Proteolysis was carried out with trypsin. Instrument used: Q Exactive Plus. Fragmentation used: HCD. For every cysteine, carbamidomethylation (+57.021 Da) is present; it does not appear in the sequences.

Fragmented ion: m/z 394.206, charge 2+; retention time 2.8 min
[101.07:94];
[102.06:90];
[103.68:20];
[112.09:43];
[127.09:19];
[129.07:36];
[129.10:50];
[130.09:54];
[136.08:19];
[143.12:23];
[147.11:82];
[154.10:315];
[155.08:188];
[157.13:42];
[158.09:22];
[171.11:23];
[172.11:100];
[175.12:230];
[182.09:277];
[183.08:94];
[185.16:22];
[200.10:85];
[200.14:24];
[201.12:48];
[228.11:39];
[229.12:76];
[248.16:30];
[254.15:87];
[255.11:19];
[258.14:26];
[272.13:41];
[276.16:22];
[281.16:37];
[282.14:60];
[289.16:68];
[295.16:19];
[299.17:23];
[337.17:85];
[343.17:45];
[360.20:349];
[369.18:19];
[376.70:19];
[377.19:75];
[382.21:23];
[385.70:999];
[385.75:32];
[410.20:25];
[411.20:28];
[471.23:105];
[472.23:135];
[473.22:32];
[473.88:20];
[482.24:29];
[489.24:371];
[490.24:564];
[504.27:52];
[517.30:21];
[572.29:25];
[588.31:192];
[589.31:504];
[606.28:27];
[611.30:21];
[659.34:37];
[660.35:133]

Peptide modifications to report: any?
No, there is none to report.

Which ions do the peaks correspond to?
101.07 → a_1
102.06 → imm(E)
112.09 → imm(R-NH3)
158.09 → y_1-NH3
172.11 → a_2
175.12 → y_1
182.09 → b_2-H2O
183.08 → b_2-NH3
200.10 → b_2
272.13 → y_2-NH3
281.16 → b_3-H2O
282.14 → b_3-NH3
289.16 → y_2
299.17 → b_3
343.17 → y_3-NH3
360.20 → y_3
410.20 → b_4-H2O
471.23 → y_4-H2O
489.24 → y_4
588.31 → y_5
659.34 → y_6

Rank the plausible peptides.
QAVEANR (99%)